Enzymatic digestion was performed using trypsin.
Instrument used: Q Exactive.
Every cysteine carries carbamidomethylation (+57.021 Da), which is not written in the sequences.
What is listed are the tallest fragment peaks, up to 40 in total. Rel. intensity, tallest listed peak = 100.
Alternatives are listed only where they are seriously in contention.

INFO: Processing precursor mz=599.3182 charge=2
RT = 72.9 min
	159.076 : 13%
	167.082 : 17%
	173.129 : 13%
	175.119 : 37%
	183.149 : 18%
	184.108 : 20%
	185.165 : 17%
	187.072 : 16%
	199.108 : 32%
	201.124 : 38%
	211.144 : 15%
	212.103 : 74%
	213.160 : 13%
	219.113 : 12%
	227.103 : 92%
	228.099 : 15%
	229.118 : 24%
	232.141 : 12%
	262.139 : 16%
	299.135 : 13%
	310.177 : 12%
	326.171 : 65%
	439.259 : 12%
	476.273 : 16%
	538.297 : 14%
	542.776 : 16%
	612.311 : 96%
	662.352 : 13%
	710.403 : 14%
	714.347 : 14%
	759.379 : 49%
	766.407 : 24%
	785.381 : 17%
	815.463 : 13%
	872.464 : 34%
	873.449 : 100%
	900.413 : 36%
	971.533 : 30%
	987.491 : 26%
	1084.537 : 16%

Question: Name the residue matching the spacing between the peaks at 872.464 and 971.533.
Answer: The difference is 99.069, which corresponds to valine (V), residue mass 99.068.

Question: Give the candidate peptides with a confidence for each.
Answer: PEVIFPGPEGR
Chance of being right: 99%
Not ruled out: none in contention

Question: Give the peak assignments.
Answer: 159.08 int(EG-CO), 175.12 y1, 185.17 int(VI-CO), 187.07 int(EG), 199.11 a2, 201.12 int(EV-CO), 213.16 int(VI), 227.10 b2, 229.12 int(EV), 232.14 y2, 326.17 b3, 439.26 b4, 612.31 y6, 759.38 y7, 872.46 y8, 971.53 y9

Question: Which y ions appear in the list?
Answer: y1, y2, y6, y7, y8 and y9.

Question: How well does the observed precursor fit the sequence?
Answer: Referenced to the computed m/z of 599.3168, the error is +2.4 ppm.

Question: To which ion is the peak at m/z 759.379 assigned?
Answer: m/z 759.379 corresponds to y7, i.e. the last 7 residues (FPGPEGR), charge 1+.